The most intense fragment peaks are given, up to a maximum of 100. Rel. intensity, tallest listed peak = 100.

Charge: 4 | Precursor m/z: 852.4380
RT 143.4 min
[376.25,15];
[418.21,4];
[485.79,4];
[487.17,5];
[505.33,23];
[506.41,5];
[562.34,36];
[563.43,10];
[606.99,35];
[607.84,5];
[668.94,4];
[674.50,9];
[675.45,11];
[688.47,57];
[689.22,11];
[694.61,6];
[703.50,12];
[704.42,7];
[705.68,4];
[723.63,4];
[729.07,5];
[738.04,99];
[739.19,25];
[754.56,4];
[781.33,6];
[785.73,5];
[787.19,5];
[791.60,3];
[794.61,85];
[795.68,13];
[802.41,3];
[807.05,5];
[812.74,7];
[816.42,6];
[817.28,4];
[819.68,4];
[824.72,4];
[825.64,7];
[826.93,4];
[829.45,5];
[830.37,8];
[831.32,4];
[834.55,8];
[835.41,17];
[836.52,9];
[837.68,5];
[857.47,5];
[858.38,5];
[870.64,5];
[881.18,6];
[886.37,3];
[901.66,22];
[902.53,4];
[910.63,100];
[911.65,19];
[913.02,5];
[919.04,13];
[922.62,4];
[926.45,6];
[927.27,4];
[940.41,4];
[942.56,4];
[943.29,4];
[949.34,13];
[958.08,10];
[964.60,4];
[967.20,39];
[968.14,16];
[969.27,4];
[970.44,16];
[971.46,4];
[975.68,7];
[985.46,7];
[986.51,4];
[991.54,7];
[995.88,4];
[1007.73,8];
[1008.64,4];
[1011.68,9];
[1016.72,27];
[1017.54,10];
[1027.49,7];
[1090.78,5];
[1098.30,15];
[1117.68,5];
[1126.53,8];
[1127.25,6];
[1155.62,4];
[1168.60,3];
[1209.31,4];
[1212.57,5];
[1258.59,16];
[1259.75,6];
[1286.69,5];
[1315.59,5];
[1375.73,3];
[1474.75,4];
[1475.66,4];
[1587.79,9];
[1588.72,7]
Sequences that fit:
#1 [TMT6plex]-TFDTYIGQGYVIPGM[Oxidation]DEGLLGVC[Carbamidomethyl]IGEK[TMT6plex] (98%)
PTMs: a TMT 6/10/11-plex tag on the N-terminus, oxidation on M15, carbamidomethylation on C23 and a TMT 6/10/11-plex tag on K27
Calculated mass: 3405.7242 Da
Precursor mass error: -0.4 ppm
Intensity explained: 61%
Backbone bonds with an ion: 14 of 26
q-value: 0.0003
Species: Homo sapiens
Order taken from the database: T1-Y5, P13-L20, G21-V22
Peak assignments:
910.63	y15++
738.04	b11++
794.61	b12++
688.47	b10++
967.20	y16++
562.34	y3
606.99	b9++
1016.72	y17++
505.33	y2
901.66	y15-H2O++
835.41	y5
970.44	b6
376.25	y1
1098.30	y18++
675.45	y4
958.08	y16-H2O++
563.43	y3 13C
1587.79	b12
836.52	y5 13C
1126.53	y19++
1588.72	b12 13C
1027.49	b7
991.54	y7
1212.57	b9
506.41	y2 13C
857.47	b5
1286.69	b22++
971.46	b6 13C
1155.62	b8
1475.66	b11 13C
1474.75	b11
1375.73	b10

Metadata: The sample under study is from Homo sapiens. The sample: fraction: 17. Proteolysis was carried out with trypsin. Setup: Orbitrap Fusion Lumos, CID. The fragment scans are low resolution (about ±0.5 m/z).